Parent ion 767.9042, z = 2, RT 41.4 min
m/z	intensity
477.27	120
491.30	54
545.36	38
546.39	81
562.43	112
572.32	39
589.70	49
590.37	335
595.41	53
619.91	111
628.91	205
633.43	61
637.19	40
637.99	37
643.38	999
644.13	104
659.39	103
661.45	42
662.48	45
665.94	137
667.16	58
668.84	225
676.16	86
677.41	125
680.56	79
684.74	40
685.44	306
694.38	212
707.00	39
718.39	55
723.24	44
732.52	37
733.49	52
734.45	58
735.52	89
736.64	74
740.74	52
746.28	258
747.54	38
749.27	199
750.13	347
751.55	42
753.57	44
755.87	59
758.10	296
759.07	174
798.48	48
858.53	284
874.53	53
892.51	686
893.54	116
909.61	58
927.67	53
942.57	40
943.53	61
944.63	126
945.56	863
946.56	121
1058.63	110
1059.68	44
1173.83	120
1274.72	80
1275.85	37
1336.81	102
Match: VVYDISSKPPSTIE [99%]
Mods: none; Chemical formula: C69H111N15O24; Share of listed intensity explained: 60%; Backbone bonds with an ion: 9 of 13; Order taken from the database: Y3-D4, S7-K8, P10-T12
Peak assignments: 643.38: y6 | 945.56: y9 | 892.51: b8 | 590.37: b5 | 685.44: b13-H2O²⁺ | 858.53: y8 | 668.84: y12²⁺ | 694.38: b13²⁺ | 677.41: b6 | 946.56: y9 13C | 477.27: b4 | 1173.83: y11 or b11 | 893.54: b8 13C | 562.43: a5 | 1058.63: y10 | 659.39: b6-H2O | 1336.81: y12 | 546.39: y5 | 1274.72: b12 | 718.39: y13²⁺ | 874.53: b8-H2O | 1059.68: y10 13C | 572.32: b5-H2O | 1275.85: b12 13C

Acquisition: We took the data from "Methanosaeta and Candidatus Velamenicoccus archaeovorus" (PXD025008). Proteins were cut into peptides with trypsin. Mass spectrometer LTQ Orbitrap Velos, fragmentation CID. MS2 resolution: low (0.5 m/z tolerance).